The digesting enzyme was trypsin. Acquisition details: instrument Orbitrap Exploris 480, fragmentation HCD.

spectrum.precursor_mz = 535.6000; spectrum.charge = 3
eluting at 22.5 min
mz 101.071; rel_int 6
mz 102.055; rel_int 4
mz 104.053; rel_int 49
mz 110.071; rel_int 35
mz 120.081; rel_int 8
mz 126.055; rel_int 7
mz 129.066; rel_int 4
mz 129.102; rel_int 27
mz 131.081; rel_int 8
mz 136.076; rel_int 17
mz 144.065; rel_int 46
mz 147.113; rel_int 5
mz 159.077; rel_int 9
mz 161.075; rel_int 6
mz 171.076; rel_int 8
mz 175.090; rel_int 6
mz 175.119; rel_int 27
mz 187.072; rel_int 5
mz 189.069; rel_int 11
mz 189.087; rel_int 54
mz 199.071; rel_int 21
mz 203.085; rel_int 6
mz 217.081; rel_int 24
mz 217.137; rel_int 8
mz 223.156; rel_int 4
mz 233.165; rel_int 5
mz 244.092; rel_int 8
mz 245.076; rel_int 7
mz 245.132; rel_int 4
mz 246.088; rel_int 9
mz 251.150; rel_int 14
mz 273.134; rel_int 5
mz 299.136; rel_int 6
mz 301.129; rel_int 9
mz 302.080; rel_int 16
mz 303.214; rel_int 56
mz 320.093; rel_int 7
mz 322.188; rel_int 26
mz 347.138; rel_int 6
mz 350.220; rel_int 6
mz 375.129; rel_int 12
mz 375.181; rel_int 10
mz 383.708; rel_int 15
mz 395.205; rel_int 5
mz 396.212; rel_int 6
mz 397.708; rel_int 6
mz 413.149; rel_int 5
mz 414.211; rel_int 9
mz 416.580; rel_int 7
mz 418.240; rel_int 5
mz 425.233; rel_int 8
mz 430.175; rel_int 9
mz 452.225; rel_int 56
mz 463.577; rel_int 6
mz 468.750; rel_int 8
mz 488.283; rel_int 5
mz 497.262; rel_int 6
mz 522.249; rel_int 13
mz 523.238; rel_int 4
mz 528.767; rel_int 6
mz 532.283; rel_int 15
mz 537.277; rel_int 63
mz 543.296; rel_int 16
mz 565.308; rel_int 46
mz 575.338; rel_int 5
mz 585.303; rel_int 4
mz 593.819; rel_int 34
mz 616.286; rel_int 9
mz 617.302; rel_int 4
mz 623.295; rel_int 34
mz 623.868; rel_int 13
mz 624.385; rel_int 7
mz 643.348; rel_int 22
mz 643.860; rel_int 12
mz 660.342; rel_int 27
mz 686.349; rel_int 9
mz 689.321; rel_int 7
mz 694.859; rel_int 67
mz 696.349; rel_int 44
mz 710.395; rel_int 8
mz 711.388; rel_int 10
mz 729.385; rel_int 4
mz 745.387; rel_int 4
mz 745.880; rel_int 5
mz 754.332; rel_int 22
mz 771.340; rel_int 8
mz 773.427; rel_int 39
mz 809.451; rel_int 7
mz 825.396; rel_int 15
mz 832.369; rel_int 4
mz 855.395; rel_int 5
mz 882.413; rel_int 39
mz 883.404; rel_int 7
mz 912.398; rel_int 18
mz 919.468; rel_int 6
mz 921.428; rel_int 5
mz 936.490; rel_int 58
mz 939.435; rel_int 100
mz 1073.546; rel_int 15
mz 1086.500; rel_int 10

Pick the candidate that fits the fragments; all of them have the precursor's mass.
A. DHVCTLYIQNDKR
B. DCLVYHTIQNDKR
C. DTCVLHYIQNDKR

DTCVLHYIQNDKR, labeled C. Looking at matched b and y ions, we get 10 for A, 8 for B and 17 for C.

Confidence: near certain, 99%
Interpreted peaks: 101.071 Imm-Q, 110.071 Imm-H, 136.076 Imm-Y, 175.119 y1, 189.087 a2, 199.071 b2-H2O, 217.081 b2, 302.080 b3-H2O, 303.214 y2, 320.093 b3, 350.220 int(VLH), 414.211 int(LHY), 418.240 y3, 463.577 y11+++, 468.750 y7++, 528.767 y8-NH3++, 532.283 y4, 537.277 y8++, 585.303 y9-NH3++, 593.819 y9++, 643.348 y10++, 660.342 y5, 686.349 y11-NH3++, 694.859 y11++, 745.387 y12++, 773.427 y6, 832.369 b7, 919.468 y7-NH3, 936.490 y7, 1073.546 y8
Likely also present: MGGEMLGGYR (2+, m/z 535.74): 189.069 b2, 246.088 b3, 395.205 y3, 452.225 y4, 565.308 y5, 696.349 y6, 825.396 y7, 882.413 y8, 939.435 y9